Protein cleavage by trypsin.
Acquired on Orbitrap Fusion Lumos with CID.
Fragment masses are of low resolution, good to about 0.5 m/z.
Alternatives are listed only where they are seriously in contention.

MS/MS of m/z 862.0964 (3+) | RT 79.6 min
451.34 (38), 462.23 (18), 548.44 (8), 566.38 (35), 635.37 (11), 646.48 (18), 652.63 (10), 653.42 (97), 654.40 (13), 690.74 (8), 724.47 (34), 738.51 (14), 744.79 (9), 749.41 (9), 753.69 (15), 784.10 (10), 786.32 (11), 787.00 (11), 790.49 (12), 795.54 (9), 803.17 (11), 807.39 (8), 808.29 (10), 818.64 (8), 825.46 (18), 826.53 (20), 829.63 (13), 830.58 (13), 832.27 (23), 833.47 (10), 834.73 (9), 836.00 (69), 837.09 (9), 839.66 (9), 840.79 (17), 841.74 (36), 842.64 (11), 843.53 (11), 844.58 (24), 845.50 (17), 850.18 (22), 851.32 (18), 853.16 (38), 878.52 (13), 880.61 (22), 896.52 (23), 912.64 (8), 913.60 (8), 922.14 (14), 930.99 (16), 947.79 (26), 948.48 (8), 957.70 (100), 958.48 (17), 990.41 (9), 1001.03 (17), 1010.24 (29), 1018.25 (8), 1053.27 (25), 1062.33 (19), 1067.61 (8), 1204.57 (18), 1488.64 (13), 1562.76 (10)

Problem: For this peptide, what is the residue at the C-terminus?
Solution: K = lysine.

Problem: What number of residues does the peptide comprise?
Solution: The peptide is 24 residues long.

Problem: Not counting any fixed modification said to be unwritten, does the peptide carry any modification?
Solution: Affirmative: a TMTpro tag on K24.

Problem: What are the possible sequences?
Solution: FQDAPSADGESVAGGVTVATASDK[TMTpro]
Probability: 0.99

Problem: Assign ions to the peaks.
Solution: 451.34 y1, 462.23 b4, 548.44 y2-H2O, 566.38 y2, 635.37 y3-H2O, 653.42 y3, 654.40 y3 13C, 724.47 y4, 744.79 b16++, 784.10 y14++, 795.54 b17++, 807.39 y5-H2O, 825.46 y5, 832.27 b8, 836.00 b18-H2O++, 839.66 y15-H2O++, 878.52 y6-H2O, 880.61 b19++, 896.52 y6, 922.14 b20-H2O++, 930.99 b20++, 957.70 b21-H2O++, 990.41 a10, 1001.03 b22-H2O++, 1010.24 b22++, 1053.27 y20-H2O++, 1062.33 y20++, 1067.61 b23++, 1204.57 b12, 1488.64 b16

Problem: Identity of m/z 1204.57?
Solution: m/z 1204.57 is labelled b12, which refers to the first 12 residues (FQDAPSADGESV), charge 1+.